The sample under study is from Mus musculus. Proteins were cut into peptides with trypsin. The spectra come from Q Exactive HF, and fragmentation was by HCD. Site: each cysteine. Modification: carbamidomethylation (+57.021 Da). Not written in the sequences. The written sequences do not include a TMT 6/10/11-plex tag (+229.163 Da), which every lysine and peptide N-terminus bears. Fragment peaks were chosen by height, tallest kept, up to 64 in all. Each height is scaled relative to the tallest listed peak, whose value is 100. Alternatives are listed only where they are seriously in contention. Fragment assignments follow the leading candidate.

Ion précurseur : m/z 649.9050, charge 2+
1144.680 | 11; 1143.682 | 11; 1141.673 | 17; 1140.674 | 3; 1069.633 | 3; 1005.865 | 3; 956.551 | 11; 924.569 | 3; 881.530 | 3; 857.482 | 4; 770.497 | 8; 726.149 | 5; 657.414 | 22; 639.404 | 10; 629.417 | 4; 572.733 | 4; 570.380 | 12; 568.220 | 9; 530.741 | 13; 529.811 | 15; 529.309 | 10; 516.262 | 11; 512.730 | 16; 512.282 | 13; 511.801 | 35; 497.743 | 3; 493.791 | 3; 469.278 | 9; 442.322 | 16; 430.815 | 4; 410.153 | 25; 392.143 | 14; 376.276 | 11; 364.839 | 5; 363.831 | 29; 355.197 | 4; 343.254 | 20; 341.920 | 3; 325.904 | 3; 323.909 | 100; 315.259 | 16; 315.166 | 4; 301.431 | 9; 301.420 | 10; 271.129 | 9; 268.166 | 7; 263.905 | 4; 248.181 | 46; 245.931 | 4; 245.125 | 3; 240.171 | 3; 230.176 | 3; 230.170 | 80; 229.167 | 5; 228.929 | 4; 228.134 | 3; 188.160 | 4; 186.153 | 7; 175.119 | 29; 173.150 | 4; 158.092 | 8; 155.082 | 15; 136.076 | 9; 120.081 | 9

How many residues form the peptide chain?
The peptide has 10 residues.

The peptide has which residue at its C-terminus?
R (arginine).

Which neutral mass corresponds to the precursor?
1297.795 Da, the result of (m/z minus 1.00728) times 2.

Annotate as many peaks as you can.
{"175.119": "y1 +R", "529.309": "y5", "857.482": "y8 +QSL", "956.551": "y9 +V", "343.254": "b1 +L", "442.322": "b2 +V", "570.380": "b3 +Q", "657.414": "b4 +S", "770.497": "b5 +L", "924.569": "b7 +PG", "158.092": "y1-NH3", "245.125": "y2-NH3", "512.282": "y5-NH3", "639.404": "b4-H2O", "315.259": "a1", "629.417": "a4", "268.166": "internal LPG", "315.166": "internal VQS", "355.197": "internal SLPG", "230.170": "cleaved tag"}

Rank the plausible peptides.
LVQSLPGISR (confident, 99%)

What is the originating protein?
Dedicator of cytokinesis protein 4 (Dock4, P59764), residues 1454 to 1463.

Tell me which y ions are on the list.
y1, y5, y8 and y9.

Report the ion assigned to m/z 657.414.
m/z 657.414 corresponds to b4, i.e. the first 4 residues (LVQS), charge 1+.

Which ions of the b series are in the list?
b1, b2, b3, b4, b5 and b7.